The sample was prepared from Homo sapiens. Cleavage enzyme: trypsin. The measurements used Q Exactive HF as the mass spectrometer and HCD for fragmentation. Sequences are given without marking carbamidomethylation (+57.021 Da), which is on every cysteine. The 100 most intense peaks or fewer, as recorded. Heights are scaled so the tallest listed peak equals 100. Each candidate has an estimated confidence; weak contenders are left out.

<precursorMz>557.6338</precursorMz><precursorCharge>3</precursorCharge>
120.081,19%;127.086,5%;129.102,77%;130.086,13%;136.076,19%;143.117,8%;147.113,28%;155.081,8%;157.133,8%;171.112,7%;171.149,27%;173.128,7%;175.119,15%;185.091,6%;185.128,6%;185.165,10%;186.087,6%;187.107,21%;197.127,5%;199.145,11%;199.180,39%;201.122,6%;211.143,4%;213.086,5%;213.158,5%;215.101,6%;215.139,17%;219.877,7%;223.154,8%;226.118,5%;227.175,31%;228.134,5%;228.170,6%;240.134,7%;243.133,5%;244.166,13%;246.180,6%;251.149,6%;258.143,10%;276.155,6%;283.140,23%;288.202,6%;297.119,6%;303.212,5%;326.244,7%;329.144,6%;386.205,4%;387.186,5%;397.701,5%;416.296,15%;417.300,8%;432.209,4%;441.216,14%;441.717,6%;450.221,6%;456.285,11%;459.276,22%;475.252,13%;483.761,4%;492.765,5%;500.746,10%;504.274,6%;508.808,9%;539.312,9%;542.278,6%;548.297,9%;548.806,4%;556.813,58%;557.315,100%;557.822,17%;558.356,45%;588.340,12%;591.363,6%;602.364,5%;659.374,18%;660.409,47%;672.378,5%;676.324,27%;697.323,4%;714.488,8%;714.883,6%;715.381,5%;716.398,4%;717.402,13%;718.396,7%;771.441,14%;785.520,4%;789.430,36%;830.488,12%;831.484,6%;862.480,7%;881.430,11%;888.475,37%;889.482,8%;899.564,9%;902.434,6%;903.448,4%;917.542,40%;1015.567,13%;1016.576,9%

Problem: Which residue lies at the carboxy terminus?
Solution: Residue: lysine (K).

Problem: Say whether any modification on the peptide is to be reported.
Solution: No, there is none to report.

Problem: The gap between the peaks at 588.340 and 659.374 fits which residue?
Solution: The peaks are 71.034 apart, matching alanine (A) with residue mass 71.037.

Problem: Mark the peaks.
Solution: 147.113 [y1], 276.155 [y2], 475.252 [y4], 588.340 [y5], 659.374 [y6], 714.883 [y12^2+], 243.133 [b2], 450.221 [b7^2+], 542.278 [b9^2+], 129.102 [y1-18], 130.086 [y1-17], 258.143 [y2-18], 386.205 [y3-18], 387.186 [y3-17], 397.701 [b6-18^2+], 881.430 [b7-18], 441.216 [b7-18^2+], 215.139 [a2], 120.081 [imm F], 441.717 [b7-18^2+ isotope], 715.381 [y12^2+ isotope]

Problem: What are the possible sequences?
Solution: ELHRFESIAIAQEK, 0.99

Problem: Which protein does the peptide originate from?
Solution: Transmembrane protein 65 (TMEM65, Q6PI78), residues 90 to 103.

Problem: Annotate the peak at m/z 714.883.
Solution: It is y12^2+ at m/z 714.883: the last 12 residues (HRFESIAIAQEK), charge 2+.

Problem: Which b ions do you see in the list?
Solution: b2, b7 and b9.